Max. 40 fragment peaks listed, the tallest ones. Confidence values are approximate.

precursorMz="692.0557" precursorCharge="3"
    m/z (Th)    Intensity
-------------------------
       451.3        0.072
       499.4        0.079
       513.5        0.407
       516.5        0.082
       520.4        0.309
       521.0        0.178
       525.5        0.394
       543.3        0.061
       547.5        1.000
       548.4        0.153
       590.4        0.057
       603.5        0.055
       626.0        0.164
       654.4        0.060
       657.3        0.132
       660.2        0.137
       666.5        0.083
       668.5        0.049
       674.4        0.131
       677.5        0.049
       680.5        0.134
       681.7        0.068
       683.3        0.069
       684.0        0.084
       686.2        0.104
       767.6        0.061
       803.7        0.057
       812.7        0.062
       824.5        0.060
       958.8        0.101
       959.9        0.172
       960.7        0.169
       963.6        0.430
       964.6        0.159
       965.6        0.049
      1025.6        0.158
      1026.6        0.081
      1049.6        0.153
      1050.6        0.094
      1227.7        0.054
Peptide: (+304.21)-THPVSAQPGAGTGSAK(+304.21)
Posterior probability: 0.99
Modified residues: a TMTpro tag on the N-terminus and a TMTpro tag on K16; Chemical formula: C77[13C]14H150N22[15N]4O28; Monoisotopic mass: 2073.1464 Da; Precursor mass error: -0.5 ppm; Matched intensity: 38%; Backbone bonds with an ion: 8 of 15; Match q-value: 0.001; Protein match: Rab11 family-interacting protein 1 (RAB11FIP1, Q6WKZ4); Protein positions: 1158-1173; Precursor neutral mass: 2073.145 Da; Termini: one end was not made by the enzyme
Labelled peaks: {"y1 +K(+304.21)": 451.3, "y4 +GSA": 666.5, "y5 +T": 767.6, "y6 +G": 824.5, "y9 +PGA": 1049.6, "y9^2": 525.5, "y12^2 +SAQ": 668.5, "b2 +(+304.21)-TH": 543.3, "b7": 1025.6, "b7^2": 513.5, "b9^2 +PG": 590.4, "b10^2 +A": 626.0, "b11^2 +G": 654.4, "b15^2": 812.7, "y9-H2O^2": 516.5, "b15-H2O^2": 803.7, "precursor-H2O^3": 686.2, "b7 13C": 1026.6, "y9 13C": 1050.6}

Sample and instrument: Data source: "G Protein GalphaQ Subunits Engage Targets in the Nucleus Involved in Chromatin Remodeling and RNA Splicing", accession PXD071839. Taxonomy: Homo sapiens. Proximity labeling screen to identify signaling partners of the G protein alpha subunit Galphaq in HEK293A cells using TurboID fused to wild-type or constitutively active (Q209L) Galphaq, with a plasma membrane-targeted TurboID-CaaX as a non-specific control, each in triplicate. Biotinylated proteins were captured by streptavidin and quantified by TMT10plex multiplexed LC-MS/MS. Experimental condition: strain: HEK293A; material: cells; extract: streptavidin pulldown of biotinylated proteins; multiplexed conditions: Galphaq(Q209L)-TurboID, Galphaq(wild type)-TurboID, TurboID-CaaX control. Enzyme used for proteolysis: trypsin. MS instrument: Orbitrap Fusion | fragmentation: CID. Expect fragment mass errors of up to 0.5 m/z.